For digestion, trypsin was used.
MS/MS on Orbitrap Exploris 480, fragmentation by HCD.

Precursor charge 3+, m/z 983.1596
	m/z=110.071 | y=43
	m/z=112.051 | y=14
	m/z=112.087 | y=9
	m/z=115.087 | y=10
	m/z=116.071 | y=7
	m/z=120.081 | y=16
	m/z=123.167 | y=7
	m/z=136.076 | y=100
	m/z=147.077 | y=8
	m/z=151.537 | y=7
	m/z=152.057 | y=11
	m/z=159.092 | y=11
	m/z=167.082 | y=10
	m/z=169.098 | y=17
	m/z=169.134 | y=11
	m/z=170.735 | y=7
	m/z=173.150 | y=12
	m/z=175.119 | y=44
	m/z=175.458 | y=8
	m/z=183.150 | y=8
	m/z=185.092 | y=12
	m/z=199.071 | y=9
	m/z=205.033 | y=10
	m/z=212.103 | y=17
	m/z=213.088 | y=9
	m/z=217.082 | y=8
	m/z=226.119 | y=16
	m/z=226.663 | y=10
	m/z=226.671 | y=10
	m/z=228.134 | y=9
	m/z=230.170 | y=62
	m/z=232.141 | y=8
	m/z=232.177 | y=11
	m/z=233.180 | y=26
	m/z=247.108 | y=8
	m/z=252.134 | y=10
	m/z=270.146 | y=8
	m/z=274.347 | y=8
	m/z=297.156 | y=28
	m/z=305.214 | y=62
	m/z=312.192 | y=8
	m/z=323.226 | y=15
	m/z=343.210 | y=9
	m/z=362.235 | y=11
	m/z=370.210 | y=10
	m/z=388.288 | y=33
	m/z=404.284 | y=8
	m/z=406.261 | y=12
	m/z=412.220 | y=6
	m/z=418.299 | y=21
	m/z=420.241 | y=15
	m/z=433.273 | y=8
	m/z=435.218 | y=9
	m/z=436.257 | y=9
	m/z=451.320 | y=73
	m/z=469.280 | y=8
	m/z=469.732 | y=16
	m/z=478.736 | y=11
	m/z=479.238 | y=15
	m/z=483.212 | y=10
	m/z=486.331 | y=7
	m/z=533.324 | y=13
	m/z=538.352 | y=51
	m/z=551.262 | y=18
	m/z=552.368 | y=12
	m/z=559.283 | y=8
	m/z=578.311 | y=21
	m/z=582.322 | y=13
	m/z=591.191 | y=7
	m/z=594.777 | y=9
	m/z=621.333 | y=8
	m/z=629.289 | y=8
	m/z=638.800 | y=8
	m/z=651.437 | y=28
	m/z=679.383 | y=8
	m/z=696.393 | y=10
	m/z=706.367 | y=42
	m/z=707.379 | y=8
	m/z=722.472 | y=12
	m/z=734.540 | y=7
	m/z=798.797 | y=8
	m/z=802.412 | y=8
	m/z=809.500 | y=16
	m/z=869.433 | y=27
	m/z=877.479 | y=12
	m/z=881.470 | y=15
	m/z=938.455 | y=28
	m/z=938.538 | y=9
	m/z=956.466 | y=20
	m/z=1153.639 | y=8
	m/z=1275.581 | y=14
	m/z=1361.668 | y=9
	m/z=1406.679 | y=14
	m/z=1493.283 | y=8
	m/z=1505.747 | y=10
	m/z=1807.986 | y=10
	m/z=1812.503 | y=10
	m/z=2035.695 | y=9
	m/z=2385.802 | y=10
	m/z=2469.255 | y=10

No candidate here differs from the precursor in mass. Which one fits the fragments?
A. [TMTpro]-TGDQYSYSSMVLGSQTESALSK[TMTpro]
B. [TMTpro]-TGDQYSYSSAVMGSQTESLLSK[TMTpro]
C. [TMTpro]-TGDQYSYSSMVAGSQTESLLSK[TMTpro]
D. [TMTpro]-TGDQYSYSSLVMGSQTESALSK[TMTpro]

The answer is [TMTpro]-TGDQYSYSSLVMGSQTESALSK[TMTpro], option D. Counting the matched b and y ions gives 11 for A, 8 for B, 8 for C and 13 for D.

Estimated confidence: 99%
Ion assignments: Y immonium at 136.08; intact tag at 305.21; b1 at 406.26; y1 at 451.32; y2 at 538.35; b3 at 578.31; y3 at 651.44; b4 at 706.37; y4 at 722.47; y5 at 809.50; b5 at 869.43; b6-H2O at 938.46; y6 at 938.54; b6 at 956.47; b9-H2O at 1275.58; b10 at 1406.68; b11 at 1505.75